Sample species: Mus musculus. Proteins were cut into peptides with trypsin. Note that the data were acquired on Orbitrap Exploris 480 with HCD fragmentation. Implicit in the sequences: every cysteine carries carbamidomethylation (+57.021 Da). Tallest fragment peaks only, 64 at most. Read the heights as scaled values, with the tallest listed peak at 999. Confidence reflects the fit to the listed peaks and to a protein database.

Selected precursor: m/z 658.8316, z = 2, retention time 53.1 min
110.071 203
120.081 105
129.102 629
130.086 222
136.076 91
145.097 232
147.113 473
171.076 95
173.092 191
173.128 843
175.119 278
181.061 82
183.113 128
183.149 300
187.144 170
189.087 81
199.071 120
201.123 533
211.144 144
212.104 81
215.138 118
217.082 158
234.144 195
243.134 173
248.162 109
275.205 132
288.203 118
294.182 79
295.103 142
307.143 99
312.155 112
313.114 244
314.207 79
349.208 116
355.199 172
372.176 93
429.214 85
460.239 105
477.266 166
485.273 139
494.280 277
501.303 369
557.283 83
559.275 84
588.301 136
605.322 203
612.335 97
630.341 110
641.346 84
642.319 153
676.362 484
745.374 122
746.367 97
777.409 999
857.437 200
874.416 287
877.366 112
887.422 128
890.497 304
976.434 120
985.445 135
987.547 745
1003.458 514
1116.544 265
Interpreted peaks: 129.102 -> y1-H2O, 130.086 -> y1-NH3, 147.113 -> y1, 173.128 -> a2, 183.113 -> b2-H2O, 201.123 -> b2, 275.205 -> y2, 314.207 -> b3, 355.199 -> internal PEK, 372.176 -> internal IEE, 501.303 -> y4, 612.335 -> y5-H2O, 630.341 -> y5, 745.374 -> y6, 874.416 -> y7, 985.445 -> y8-H2O, 1003.458 -> y8, 1116.544 -> y9
Potential peptides: {"SLIEEDEPEKK": 0.99}
Molecular formula: C56H93N13O23
Theoretical neutral mass: 1315.6507 Da
Bonds covered: 8 of 10
From protein: CCAAT/enhancer-binding protein zeta (Cebpz, P53569)
Position in protein: 99-109
Taxon: Mus musculus
Order taken from the database: S1-L2, P8-E9